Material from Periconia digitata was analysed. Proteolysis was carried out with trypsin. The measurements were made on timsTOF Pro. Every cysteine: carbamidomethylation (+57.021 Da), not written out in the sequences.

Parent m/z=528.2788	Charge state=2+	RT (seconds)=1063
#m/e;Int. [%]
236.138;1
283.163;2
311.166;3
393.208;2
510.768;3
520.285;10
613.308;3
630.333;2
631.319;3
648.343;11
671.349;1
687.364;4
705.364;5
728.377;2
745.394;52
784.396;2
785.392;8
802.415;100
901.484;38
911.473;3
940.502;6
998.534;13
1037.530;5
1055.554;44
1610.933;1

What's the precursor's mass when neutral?
1054.543 Da [(m/z − 1.00728) × 2].

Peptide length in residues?
Its length is 10 residues.

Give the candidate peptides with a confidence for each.
GPVGPQFTRP (prob. 99%)

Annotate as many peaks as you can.
| m/z | ion |
|---|---|
| 236.138 | b3-H2O |
| 311.166 | b4 |
| 520.285 | y4 |
| 630.333 | y5-H2O |
| 631.319 | y5-NH3 |
| 648.343 | y5 |
| 745.394 | y6 |
| 784.396 | b8 |
| 785.392 | y7-NH3 |
| 802.415 | y7 |
| 901.484 | y8 |
| 940.502 | b9 |
| 998.534 | y9 |
| 1055.554 | precursor |

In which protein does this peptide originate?
Alpha-1,4 glucan phosphorylase (PDIGIT_LOCUS213, A0A9W4XCY4), residues 28 to 37.